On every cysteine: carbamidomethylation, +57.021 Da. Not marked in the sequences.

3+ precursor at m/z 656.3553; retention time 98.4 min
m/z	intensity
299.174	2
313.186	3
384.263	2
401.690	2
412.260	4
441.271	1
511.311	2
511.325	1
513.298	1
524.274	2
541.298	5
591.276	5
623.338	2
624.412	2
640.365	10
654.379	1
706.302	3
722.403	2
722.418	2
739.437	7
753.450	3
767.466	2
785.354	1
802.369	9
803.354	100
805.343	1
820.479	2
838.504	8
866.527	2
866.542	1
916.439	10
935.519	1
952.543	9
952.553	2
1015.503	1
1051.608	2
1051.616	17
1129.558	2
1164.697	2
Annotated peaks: 591.28 [y5]; 706.30 [y6 +N(+0.98)]; 803.35 [y7 +P]; 916.44 [y8 +I]; 1015.50 [y9 +V]; 1129.56 [y10 +N]; 299.17 [b3 +ANI]; 412.26 [b4 +L]; 541.30 [b5 +E]; 640.37 [b6 +V]; 739.44 [b7 +V]; 838.50 [b8 +V]; 952.54 [b9 +N]; 1051.62 [b10 +V]; 1164.70 [b11 +I]; 785.35 [y7-18]; 524.27 [b5-17]; 623.34 [b6-17]; 722.40 [b7-17]; 820.48 [b8-18]; 935.52 [b9-17]; 384.26 [a4]; 313.19 [internal VVN]; 441.27 [internal LEVV]
Leading candidate: ANILEVVVNVIPN(+0.98)TEGER
Certainty: secure
Next best: none
Modified residues: deamidation on N13 | Elemental formula: C85H143N23O30 | Explained intensity: 85% | Protein: Tail fiber protein (A0A6M4B9N9) | Location: 59-76 | Order not shown by the fragments: A1-I3, T14-R18

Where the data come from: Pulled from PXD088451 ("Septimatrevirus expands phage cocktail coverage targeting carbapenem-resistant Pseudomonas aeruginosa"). The proteins were cleaved with trypsin. Data were collected on timsTOF HT.